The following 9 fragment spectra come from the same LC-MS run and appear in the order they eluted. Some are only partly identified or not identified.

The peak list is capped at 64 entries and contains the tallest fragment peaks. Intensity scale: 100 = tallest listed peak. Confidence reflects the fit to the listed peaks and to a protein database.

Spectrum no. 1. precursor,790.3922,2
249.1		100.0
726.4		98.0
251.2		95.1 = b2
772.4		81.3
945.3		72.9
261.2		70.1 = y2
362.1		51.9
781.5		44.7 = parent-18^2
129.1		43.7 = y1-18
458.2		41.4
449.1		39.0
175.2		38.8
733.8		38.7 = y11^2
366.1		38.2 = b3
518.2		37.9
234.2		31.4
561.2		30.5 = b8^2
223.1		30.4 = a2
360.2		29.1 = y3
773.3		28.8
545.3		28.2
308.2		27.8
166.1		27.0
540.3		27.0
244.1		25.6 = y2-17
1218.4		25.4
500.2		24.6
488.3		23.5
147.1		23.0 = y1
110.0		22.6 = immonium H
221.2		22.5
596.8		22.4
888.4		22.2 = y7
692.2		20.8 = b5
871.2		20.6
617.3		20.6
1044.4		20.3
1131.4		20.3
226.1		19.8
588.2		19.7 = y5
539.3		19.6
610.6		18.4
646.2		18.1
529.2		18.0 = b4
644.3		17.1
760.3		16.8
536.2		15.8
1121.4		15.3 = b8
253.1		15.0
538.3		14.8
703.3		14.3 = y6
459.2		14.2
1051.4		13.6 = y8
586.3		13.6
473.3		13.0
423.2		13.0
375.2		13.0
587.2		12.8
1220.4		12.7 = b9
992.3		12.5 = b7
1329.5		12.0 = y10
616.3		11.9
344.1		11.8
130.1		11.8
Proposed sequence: LHDYYK(+57.02)DEVVNK 75%

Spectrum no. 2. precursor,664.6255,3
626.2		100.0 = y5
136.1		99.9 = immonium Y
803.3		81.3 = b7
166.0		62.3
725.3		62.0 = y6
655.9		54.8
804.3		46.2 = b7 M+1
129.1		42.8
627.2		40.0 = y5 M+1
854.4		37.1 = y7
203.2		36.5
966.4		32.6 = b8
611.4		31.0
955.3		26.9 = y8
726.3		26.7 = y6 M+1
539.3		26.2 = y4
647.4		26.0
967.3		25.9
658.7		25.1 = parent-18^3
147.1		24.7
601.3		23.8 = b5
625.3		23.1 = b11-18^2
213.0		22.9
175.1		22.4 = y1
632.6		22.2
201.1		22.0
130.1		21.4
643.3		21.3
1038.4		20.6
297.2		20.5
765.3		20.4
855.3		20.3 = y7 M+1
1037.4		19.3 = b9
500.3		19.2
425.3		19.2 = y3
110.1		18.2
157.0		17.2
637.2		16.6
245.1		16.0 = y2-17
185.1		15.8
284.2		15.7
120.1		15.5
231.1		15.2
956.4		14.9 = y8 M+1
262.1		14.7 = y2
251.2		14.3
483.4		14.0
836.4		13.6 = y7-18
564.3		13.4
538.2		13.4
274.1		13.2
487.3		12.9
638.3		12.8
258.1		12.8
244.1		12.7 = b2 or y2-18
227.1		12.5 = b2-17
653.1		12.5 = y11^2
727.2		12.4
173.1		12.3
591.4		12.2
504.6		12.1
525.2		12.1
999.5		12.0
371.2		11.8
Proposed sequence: SRIEDSDYATEVSNM(+31.99)SR 90%
Modified residues: dioxidation on M15
Elemental formula: C78H126N24O35S
Cleavages seen: 12 of 16

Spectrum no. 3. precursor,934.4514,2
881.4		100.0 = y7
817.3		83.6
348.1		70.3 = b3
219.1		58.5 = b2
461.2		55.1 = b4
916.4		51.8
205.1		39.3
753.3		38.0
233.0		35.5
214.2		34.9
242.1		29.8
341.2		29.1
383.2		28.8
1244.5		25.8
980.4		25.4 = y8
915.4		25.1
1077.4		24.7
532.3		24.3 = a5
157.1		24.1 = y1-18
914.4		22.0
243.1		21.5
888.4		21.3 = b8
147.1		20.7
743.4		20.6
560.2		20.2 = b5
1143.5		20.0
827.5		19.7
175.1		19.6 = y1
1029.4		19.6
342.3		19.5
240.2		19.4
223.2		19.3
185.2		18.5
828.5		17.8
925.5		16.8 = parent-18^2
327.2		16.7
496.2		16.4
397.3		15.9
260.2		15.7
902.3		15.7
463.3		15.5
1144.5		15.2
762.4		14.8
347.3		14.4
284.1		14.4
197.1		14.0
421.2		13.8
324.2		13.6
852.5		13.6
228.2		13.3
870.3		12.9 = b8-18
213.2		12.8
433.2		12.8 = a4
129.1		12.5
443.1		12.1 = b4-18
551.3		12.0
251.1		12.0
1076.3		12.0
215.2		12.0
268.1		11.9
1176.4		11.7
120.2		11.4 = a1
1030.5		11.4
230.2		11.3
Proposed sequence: M(+15.99)AELVTNLVPTM(+31.99)DMVR 20%; M(+15.99)AELVTNLVPTMDM(+31.99)VR 15%
The site of the modification is ambiguous.

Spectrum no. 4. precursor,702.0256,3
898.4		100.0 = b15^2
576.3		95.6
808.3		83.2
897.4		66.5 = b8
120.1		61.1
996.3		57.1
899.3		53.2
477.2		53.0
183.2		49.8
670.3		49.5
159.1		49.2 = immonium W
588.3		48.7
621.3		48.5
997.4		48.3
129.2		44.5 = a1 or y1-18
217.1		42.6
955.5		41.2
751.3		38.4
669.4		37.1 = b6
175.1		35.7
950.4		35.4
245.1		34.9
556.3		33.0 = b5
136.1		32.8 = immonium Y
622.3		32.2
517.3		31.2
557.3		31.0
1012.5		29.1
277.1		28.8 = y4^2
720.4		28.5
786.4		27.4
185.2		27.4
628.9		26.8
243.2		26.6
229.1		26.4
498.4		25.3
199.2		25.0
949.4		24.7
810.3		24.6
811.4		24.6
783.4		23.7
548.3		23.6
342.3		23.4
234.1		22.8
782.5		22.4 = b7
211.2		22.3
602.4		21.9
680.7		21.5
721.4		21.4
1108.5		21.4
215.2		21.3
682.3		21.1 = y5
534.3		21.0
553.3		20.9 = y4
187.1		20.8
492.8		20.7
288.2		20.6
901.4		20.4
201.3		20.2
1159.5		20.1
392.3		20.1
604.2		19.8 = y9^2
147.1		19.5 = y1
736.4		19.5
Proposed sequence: RTQGLLLDPIWEQ(+0.98)ENYK 70%; RTQ(+0.98)GLLLDPIWEQENYK 15%; RTQGLLLDPIWEQEN(+0.98)YK 5%
The site of the modification is ambiguous.

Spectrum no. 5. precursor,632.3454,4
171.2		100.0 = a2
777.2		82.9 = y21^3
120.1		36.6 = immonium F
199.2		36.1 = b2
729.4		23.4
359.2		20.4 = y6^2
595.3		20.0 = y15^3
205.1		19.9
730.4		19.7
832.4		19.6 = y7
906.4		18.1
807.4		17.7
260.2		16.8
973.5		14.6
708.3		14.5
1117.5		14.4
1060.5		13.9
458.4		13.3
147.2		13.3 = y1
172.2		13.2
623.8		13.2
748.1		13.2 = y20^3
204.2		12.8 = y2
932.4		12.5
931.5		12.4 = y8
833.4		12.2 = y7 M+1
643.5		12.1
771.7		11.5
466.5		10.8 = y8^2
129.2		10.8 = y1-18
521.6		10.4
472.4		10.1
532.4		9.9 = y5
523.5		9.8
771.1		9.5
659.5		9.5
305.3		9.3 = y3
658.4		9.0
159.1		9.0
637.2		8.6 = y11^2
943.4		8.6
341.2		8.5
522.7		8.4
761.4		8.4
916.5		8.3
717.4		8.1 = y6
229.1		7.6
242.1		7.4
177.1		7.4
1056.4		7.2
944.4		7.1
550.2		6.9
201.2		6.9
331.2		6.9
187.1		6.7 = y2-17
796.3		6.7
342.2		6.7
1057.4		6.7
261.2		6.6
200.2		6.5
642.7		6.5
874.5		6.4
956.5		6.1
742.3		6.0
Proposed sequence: VVSGGTENHLFLLDLVDK(+57.02)NLTGK 75%

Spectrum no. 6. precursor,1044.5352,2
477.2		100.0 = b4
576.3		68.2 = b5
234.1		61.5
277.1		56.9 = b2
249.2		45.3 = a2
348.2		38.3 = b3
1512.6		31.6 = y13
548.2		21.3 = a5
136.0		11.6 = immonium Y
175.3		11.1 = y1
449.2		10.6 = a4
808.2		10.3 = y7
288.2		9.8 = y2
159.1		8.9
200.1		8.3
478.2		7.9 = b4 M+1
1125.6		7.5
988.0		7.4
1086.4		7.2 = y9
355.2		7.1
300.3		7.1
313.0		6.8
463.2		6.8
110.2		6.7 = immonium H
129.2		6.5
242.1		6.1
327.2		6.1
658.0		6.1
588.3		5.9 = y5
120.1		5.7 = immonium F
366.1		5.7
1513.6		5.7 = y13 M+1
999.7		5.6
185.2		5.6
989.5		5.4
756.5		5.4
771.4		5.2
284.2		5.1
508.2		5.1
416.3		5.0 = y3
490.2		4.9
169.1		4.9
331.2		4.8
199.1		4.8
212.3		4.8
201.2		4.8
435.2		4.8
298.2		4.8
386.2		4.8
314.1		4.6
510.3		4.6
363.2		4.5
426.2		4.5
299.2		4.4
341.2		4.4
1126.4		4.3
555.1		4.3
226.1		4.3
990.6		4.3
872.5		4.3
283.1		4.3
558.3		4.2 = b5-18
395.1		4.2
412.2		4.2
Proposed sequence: (+26.02)-IHAEVPLSEMFGYATQLR 85%
Modified residues: an acetaldehyde adduct on the N-terminus
Cleavages seen: 10 of 17

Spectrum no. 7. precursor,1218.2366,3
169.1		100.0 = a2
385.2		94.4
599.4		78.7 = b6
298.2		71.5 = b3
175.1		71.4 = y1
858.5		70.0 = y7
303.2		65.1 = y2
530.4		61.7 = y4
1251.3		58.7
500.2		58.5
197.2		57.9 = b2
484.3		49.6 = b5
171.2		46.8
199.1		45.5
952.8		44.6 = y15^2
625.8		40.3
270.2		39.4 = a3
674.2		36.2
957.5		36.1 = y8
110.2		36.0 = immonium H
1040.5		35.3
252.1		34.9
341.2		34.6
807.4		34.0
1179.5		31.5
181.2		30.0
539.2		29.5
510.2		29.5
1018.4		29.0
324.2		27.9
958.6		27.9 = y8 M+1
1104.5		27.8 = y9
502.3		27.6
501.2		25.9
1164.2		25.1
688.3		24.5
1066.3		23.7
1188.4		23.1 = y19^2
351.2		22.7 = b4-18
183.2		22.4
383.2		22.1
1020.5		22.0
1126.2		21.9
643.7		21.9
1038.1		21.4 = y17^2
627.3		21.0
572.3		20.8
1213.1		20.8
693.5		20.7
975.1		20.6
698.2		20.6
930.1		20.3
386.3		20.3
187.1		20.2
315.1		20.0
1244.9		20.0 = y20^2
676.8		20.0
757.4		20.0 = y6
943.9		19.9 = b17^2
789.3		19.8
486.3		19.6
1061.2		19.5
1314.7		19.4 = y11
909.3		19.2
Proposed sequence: VPTADDGSYC(+57.02)VLNWGNHFW(+31.99)SPIM(+15.99)VTNINIQR 80%

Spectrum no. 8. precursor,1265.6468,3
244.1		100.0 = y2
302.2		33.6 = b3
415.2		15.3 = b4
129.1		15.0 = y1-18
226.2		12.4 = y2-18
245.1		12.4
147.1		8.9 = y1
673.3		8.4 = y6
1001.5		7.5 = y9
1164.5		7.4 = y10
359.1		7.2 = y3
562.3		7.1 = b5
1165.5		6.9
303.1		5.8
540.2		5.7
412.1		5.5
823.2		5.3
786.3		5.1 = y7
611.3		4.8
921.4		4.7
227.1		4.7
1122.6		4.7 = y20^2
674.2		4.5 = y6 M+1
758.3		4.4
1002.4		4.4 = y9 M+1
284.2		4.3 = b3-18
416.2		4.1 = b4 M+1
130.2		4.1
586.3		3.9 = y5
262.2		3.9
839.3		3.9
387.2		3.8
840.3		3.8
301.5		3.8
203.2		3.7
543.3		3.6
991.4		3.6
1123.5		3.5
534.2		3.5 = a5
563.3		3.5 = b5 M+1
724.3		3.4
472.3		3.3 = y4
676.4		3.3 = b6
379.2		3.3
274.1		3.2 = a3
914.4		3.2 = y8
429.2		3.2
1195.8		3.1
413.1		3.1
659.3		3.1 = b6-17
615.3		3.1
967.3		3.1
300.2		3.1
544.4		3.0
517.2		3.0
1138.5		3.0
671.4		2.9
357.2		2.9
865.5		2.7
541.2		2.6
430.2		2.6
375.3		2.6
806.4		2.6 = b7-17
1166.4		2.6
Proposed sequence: SDVLFNFNKSTLK(+57.02)PEGQQALDQLYSQLSNLDPK 50%; SDVLFNFNK(+57.02)STLKPEGQQALDQLYSQLSNLDPK 20%
The site of the modification is ambiguous.

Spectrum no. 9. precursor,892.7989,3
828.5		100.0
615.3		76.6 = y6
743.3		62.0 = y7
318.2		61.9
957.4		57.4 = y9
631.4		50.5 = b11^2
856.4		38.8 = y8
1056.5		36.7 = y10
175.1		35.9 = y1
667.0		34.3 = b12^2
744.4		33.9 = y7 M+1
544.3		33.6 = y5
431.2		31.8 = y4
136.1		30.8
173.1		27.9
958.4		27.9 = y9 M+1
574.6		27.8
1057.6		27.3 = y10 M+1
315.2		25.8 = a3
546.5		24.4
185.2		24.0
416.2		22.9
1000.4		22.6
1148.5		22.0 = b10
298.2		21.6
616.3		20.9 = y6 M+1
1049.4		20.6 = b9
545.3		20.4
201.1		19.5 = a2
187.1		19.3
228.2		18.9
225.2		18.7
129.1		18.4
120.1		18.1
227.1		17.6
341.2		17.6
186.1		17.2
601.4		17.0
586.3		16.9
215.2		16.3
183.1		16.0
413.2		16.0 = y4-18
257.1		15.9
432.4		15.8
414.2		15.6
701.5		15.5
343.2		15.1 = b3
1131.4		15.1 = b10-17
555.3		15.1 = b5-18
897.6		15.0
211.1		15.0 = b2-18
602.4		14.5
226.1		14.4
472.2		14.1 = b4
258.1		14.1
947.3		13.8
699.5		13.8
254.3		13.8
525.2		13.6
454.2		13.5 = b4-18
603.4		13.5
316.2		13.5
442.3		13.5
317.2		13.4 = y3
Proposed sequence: LDNETM(+15.99)TLDVIASSLVTLQALNAAR via the M+1 peak 80%

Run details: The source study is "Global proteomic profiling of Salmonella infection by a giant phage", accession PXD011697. Species of origin: Salmonella phage SPN3US. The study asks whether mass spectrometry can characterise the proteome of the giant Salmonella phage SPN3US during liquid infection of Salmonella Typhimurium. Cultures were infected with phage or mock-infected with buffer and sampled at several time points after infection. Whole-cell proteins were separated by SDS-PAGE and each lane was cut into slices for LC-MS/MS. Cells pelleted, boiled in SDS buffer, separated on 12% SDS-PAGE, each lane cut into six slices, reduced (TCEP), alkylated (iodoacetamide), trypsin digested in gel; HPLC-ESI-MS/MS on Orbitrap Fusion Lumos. Enzymatic digestion was performed using trypsin. The measurements were made on Orbitrap Fusion Lumos. Fragments were measured at unit resolution, so match them within 0.5 m/z.